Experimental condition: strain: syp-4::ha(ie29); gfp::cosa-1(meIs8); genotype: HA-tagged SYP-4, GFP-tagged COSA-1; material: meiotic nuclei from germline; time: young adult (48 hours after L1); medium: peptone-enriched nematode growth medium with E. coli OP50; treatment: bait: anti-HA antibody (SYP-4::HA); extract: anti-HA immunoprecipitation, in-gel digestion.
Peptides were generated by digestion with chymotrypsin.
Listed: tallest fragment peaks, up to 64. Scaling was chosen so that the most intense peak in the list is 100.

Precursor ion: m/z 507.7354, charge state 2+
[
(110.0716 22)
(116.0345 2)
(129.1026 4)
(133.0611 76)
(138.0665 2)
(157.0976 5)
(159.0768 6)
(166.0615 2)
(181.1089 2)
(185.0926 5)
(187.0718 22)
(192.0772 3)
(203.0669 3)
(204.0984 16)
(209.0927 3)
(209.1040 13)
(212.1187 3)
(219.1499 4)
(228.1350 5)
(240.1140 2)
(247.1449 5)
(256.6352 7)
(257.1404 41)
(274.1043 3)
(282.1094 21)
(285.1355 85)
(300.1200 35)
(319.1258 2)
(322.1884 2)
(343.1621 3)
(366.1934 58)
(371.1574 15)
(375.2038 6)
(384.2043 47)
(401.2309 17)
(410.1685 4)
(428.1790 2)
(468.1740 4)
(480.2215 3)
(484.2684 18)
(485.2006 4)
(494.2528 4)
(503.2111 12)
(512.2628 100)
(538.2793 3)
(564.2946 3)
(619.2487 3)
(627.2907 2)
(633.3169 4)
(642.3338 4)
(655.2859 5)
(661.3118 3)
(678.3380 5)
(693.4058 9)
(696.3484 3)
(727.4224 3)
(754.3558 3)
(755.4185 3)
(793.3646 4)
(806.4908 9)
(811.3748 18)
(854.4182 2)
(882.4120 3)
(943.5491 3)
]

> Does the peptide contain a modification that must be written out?
No modification to report.

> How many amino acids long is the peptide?
Residue count: 9.

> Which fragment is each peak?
{"133.0611": "y1+", "204.0984": "y2+", "319.1258": "y3+", "503.2111": "y5+", "285.1355": "b2+", "384.2043": "b3+", "512.2628": "b4+", "256.6352": "b4++", "696.3484": "b6+", "811.3748": "b7+", "882.4120": "b8+", "116.0345": "y1-NH3+", "187.0718": "y2-NH3+", "485.2006": "y5-H2O+", "366.1934": "b3-H2O+", "494.2528": "b4-H2O+", "678.3380": "b6-H2O+", "793.3646": "b7-H2O+", "257.1404": "a2+", "484.2684": "a4+", "854.4182": "a8+", "157.0976": "internal PS-CO", "185.0926": "internal PS", "203.0669": "internal SD", "219.1499": "internal FV-CO", "228.1350": "internal VQ", "247.1449": "internal FV", "274.1043": "internal SDA", "282.1094": "internal PSD-H2O", "300.1200": "internal PSD", "371.1574": "internal PSDA", "375.2038": "internal FVQ", "428.1790": "internal QPSD", "110.0716": "immonium H"}

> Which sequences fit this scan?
{"HFVQPSDAN": "99%"}